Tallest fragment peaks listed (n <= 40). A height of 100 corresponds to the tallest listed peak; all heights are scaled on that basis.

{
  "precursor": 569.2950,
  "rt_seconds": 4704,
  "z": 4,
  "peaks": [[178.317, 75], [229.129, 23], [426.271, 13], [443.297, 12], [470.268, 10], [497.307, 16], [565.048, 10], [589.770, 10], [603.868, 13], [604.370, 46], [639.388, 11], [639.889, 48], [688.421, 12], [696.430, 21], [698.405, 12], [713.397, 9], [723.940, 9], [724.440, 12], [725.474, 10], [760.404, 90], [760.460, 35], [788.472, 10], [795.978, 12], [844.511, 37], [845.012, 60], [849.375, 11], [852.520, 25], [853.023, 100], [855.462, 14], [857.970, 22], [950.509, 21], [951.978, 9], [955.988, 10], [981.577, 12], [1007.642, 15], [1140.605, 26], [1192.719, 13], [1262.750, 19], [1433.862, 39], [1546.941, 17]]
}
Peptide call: IKITFGPHAPYTVC(+57.02)DANLEK (60%)
Ions assigned: 565.05 -> precursor-NH3++++ | 713.40 -> b13++ | 849.38 -> y7 | 951.98 -> c17++ | 981.58 -> c9-H

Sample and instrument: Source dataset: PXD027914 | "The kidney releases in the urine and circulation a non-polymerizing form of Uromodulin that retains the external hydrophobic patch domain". The digesting enzyme was trypsin. Fragmentation used: EThcD.